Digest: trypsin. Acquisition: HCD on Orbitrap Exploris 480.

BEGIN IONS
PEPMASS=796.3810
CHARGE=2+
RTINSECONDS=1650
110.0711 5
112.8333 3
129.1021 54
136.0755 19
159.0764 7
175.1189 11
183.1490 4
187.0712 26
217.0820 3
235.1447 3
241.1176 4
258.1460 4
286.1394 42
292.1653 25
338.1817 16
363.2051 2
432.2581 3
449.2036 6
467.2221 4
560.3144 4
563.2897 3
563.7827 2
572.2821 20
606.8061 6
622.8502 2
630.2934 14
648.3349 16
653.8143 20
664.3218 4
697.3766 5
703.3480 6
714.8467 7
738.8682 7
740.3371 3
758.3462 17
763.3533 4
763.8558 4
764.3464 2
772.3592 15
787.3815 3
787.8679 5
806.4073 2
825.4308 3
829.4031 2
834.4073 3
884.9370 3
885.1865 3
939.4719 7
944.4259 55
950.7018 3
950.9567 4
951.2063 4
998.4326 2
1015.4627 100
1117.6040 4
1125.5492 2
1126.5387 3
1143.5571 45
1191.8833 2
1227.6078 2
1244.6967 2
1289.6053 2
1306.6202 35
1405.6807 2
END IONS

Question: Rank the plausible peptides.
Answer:
  DAVYKAWQYEYR [very strong]

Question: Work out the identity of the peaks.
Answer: 175.1189 [y1], 338.1817 [y2], 467.2221 [y3], 630.2934 [y4], 758.3462 [y5], 944.4259 [y6], 1015.4627 [y7], 1143.5571 [y8], 572.2821 [y8++], 1306.6202 [y9], 653.8143 [y9++], 1405.6807 [y10], 703.3480 [y10++], 738.8682 [y11++], 187.0712 [b2], 286.1394 [b3], 449.2036 [b4], 648.3349 [b6], 834.4073 [b7], 740.3371 [y5-H2O], 998.4326 [y7-NH3], 1126.5387 [y8-NH3], 1289.6053 [y9-NH3], 159.0764 [a2], 258.1460 [a3], 787.3815 [parent-H2O++], 787.8679 [parent-NH3++], 292.1653 [int YK], 363.2051 [int YKA], 136.0755 [imm Y]

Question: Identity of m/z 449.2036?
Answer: The signal at m/z 449.2036 corresponds to b4, namely the first 4 residues (DAVY), charge 1+.

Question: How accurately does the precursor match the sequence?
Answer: Theory gives m/z 796.3806; the error is then +0.5 ppm.

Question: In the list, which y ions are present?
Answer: y1, y2, y3, y4, y5, y6, y7, y8, y9, y10 and y11.